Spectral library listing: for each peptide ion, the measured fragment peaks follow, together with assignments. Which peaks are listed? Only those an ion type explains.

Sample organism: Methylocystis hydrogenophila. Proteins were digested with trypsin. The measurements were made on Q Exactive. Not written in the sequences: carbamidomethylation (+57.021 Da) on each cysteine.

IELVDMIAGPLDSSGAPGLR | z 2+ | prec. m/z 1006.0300
175.120 ... 87 = y1
201.124 ... 39 = internal LD-CO
215.139 ... 74 = a2
229.119 ... 39 = internal LD
243.134 ... 317 = b2
328.187 ... 52 = internal LVD
342.203 ... 55 = internal ELV
346.143 ... 47 = internal VDM
356.219 ... 206 = b3
360.158 ... 63 = internal DMI
442.278 ... 229 = y4
457.230 ... 49 = internal ELVD
459.228 ... 56 = internal LVDM
552.303 ... 47 = b5-H2O
657.363 ... 39 = y7
701.353 ... 179 = b6
744.401 ... 232 = y8
814.438 ... 39 = b7
859.427 ... 79 = y9
1069.562 ... 477 = y11
1126.585 ... 998 = y12
1197.623 ... 999 = y13
1310.709 ... 320 = y14
1556.781 ... 215 = y16
1655.851 ... 39 = y17
Estimated confidence: near certain

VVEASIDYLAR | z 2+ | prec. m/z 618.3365
86.097 ... 298 = immonium L/I
102.055 ... 48 = immonium E
136.076 ... 71 = immonium Y
171.149 ... 999 = a2
173.092 ... 57 = internal EA-CO
173.128 ... 44 = internal SI-CO
175.119 ... 149 = y1
199.144 ... 536 = b2
201.087 ... 46 = internal EA
201.123 ... 92 = internal SI
229.118 ... 113 = internal VE
246.156 ... 66 = y2
300.155 ... 43 = internal VEA
328.186 ... 153 = b3
359.240 ... 49 = y3
522.304 ... 222 = y4
637.331 ... 294 = y5
750.413 ... 158 = y6
837.446 ... 357 = y7
908.484 ... 411 = y8
1019.515 ... 120 = y9-H2O
1037.526 ... 851 = y9
1136.591 ... 59 = y10
Estimated confidence: near certain

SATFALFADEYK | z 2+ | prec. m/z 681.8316
120.081 ... 691 = immonium F
129.102 ... 160 = y1-H2O
130.087 ... 111 = y1-NH3
131.082 ... 535 = a2
136.076 ... 151 = immonium Y
147.113 ... 228 = y1
159.077 ... 532 = b2
219.113 ... 172 = internal FA
221.128 ... 568 = internal TF-CO
231.114 ... 102 = internal TF-H2O
242.114 ... 514 = b3-H2O
249.123 ... 387 = internal TF
260.124 ... 463 = b3
302.151 ... 144 = internal ATF-H2O
310.176 ... 409 = y2
320.161 ... 282 = internal ATF
332.198 ... 139 = internal FAL
389.183 ... 257 = b4-H2O
421.209 ... 167 = y3-H2O
439.220 ... 172 = y3
460.219 ... 238 = b5-H2O
478.229 ... 141 = b5
554.246 ... 304 = y4
625.283 ... 451 = y5
772.351 ... 999 = y6
885.436 ... 908 = y7
956.473 ... 982 = y8
1103.540 ... 467 = y9
1204.587 ... 188 = y10
Estimated confidence: near certain

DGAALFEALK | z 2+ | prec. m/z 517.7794
84.081 ... 57 = immonium K-NH3
86.097 ... 574 = immonium L/I
88.040 ... 103 = a1
102.056 ... 52 = immonium E
120.081 ... 231 = immonium F
129.102 ... 121 = y1-H2O
130.087 ... 65 = y1-NH3
145.061 ... 189 = a2
147.113 ... 171 = y1
157.133 ... 124 = internal AL-CO
173.056 ... 999 = b2
185.129 ... 82 = internal AL
200.103 ... 52 = internal GAA
216.098 ... 135 = a3
244.093 ... 893 = b3
260.197 ... 121 = y2
261.159 ... 67 = internal LF
277.119 ... 76 = internal FE
297.119 ... 52 = b4-H2O
315.130 ... 271 = b4
331.235 ... 165 = y3
348.156 ... 181 = internal FEA
460.276 ... 127 = y4
461.237 ... 140 = internal ALFE
607.346 ... 539 = y5
720.429 ... 519 = y6
791.466 ... 600 = y7
862.499 ... 91 = y8
Estimated confidence: near certain

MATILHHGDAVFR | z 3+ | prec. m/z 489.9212
104.053 ... 667 = immonium M
110.072 ... 999 = immonium H
120.081 ... 123 = immonium F
145.097 ... 165 = internal AT-CO
173.092 ... 162 = internal AT
175.090 ... 705 = a2
175.119 ... 316 = y1
187.144 ... 305 = internal TI-CO
203.085 ... 282 = b2
215.139 ... 178 = internal TI
223.156 ... 173 = internal LH-CO
251.150 ... 322 = internal LH
401.204 ... 497 = y7 2+
421.256 ... 174 = y3
469.734 ... 539 = y8 2+
492.293 ... 318 = y4
526.276 ... 349 = y9 2+
582.819 ... 170 = y10 2+
607.322 ... 102 = y5
633.342 ... 496 = y11 2+
659.854 ... 197 = y12-H2O 2+
664.341 ... 695 = y6
668.860 ... 424 = y12 2+
801.400 ... 944 = y7
938.460 ... 358 = y8
1051.544 ... 130 = y9
Estimated confidence: near certain